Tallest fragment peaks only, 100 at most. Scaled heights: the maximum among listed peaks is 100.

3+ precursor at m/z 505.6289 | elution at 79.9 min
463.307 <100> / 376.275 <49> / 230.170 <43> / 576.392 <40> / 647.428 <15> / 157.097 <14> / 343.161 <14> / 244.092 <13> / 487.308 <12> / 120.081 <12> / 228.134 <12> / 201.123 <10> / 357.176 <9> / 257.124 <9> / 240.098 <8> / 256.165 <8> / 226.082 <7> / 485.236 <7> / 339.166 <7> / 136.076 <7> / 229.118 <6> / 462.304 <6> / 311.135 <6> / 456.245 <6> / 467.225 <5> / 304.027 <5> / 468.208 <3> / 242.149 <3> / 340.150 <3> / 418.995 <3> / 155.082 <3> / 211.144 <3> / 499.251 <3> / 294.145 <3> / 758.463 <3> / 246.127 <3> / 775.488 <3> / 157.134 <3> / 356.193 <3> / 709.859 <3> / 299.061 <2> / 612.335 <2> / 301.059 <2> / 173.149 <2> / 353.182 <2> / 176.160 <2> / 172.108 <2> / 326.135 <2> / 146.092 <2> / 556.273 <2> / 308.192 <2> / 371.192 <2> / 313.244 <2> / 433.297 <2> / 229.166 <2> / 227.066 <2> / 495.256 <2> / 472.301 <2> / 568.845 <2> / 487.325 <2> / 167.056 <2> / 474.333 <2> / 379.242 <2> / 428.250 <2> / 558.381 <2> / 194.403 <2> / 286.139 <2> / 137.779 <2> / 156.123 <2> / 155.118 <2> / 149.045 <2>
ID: GVVQDLQQAISK[TMT6plex]
Match probability: 98%
PTMs: a TMT 6/10/11-plex tag on K12
Chemical formula: C63[13C]4H116N17[15N]O21
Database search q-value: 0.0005
Residues the ladder does not order: G1-V2, Q4-D5
Fragment matches: 463.307 [y2], 376.275 [y1], 230.170 [tag ion], 576.392 [y3], 647.428 [y4], 157.097 [b2], 343.161 [internal VQD], 244.092 [internal QD], 228.134 [internal VQ], 201.123 [internal IS], 357.176 [internal QDL], 257.124 [internal QQ], 256.165 [b3], 485.236 [internal QDLQ], 229.118 [internal DL], 456.245 [internal VQDL], 242.149 [internal LQ], 499.251 [b5], 758.463 [y5-17], 775.488 [y5], 612.335 [b6], 379.242 [y5-18^2], 558.381 [y3-18]

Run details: organism=Mus musculus. Sample conditions: material: liver. The digesting enzyme was trypsin. Note that the instrument was Q Exactive HF.